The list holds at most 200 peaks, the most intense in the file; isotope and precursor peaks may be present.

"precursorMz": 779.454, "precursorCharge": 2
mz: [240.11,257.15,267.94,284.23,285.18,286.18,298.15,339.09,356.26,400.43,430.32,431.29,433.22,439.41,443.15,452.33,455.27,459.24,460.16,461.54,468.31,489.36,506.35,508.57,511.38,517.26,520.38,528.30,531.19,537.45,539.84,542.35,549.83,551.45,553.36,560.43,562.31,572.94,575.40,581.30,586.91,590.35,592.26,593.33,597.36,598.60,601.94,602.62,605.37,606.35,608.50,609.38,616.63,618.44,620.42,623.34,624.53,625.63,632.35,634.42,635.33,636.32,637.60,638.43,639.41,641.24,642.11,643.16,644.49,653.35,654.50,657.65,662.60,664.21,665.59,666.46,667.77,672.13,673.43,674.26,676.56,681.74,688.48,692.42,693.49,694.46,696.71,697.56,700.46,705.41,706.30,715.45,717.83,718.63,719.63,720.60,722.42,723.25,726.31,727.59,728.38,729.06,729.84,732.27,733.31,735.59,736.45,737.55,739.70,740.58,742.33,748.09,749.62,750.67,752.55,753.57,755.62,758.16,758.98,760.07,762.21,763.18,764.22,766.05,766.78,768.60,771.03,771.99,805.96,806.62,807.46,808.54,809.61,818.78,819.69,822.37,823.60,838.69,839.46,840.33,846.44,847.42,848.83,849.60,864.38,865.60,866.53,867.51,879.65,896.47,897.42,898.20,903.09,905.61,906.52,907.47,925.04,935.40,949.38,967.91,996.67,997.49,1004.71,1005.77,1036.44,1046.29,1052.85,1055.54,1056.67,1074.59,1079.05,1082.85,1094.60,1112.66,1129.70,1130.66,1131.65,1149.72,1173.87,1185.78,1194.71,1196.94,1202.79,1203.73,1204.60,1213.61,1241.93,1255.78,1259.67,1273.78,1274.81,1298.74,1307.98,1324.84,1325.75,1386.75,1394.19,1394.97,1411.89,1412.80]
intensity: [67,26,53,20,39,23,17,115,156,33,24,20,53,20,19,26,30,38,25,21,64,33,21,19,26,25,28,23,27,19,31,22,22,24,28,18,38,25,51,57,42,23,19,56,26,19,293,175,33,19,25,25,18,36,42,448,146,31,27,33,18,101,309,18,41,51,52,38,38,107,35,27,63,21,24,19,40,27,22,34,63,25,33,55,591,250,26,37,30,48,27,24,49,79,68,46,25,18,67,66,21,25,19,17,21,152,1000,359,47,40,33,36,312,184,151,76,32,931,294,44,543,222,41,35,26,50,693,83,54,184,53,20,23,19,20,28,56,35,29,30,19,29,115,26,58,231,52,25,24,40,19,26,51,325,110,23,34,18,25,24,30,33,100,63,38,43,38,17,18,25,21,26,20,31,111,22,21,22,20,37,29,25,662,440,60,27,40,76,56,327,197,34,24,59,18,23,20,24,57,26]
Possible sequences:
- K[Carbamyl]IAPTVVIPYNTAK: moderate, 65%
- [Carbamyl]-KIAPTVVIPYNTAK: very low, 20%
The peaks do not settle the modification site.
Protein: Iron(3+)-hydroxamate-binding protein YxeB (yxeB, P54941) | Residues: 128-141 | Organism: Bacillus subtilis | Observed mass: 1556.893 Da
Fragment ions (top candidate): 693.49 y(6) | 806.62 y(7) | 905.61 y(8) | 1004.71 y(9) | 1202.79 y(11) | 601.94 y(11)²⁺ | 1273.78 y(12) | 637.60 y(12)²⁺ | 285.18 b(2) | 356.26 b(3) | 653.35 b(6) | 752.55 b(7) | 865.60 b(8) | 1411.89 b(13) | 1185.78 y(11)-NH3 | 1255.78 y(12)-H2O | 636.32 b(6)-NH3 | 735.59 b(7)-NH3 | 654.50 b(6)+i | 694.46 y(6)+i | 753.57 b(7)+i | 807.46 y(7)+i | 866.53 b(8)+i | 906.52 y(8)+i | 1005.77 y(9)+i | 1203.73 y(11)+i | 1274.81 y(12)+i | 1412.80 b(13)+i

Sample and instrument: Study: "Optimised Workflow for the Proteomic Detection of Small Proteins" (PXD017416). The specimen is from Bacillus subtilis subsp. subtilis str. 168. Protein cleavage by trypsin. Fragmented by CID. Fragment tolerance: 0.5 m/z.